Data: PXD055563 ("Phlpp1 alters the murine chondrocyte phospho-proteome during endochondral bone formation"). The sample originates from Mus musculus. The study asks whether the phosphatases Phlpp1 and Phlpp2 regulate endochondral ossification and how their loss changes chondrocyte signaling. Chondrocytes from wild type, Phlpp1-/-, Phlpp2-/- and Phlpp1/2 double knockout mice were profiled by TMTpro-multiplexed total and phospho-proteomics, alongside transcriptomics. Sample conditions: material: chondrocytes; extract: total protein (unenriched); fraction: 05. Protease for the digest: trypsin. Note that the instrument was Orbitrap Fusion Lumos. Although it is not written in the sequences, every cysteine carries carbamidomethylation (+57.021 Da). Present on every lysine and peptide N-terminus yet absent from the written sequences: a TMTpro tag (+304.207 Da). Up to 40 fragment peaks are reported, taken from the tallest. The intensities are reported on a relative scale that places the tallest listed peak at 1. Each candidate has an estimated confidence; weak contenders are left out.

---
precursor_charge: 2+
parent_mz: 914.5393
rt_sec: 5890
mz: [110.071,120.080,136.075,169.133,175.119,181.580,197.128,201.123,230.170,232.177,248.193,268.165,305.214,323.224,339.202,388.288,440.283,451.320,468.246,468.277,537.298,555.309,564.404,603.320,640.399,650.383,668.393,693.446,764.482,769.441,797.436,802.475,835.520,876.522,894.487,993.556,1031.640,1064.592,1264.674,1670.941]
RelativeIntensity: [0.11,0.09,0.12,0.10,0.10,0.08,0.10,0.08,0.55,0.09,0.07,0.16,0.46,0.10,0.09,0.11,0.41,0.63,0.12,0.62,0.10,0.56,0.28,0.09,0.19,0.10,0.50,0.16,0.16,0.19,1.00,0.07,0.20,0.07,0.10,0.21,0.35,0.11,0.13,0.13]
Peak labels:
* 136.075 = immonium Y
* 169.133 = internal PV-CO
* 197.128 = internal PV
* 201.123 = internal SL
* 268.165 = internal PVA
* 305.214 = tag ion
* 339.202 = internal PVAA
* 440.283 = a1+
* 451.320 = y1+
* 468.246 = internal PVAAE
* 468.277 = b1+
* 537.298 = b2-H2O+
* 555.309 = b2+
* 564.404 = y2+
* 640.399 = a3+
* 650.383 = b3-H2O+
* 668.393 = b3+
* 693.446 = y3+
* 764.482 = y4+
* 769.441 = a4+
* 797.436 = b4+
* 835.520 = y5+
* 894.487 = b5+
* 993.556 = b6+
* 1031.640 = y7+
* 1064.592 = b7+
* 1264.674 = b9+
Assignment: YSLEPVAAELK, 99%
Formula: C72[13C]14H140N14[15N]4O24 | Precursor mass error: +0.1 ppm | Bond coverage: 10 of 10 | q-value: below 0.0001 | From protein: Phosphoglycerate kinase 1 (Pgk1, P09411) | Protein positions: 76-86 | Protein's organism: Mus musculus | Neutral mass: 1827.064 Da | Order not fixed by the main ion series: none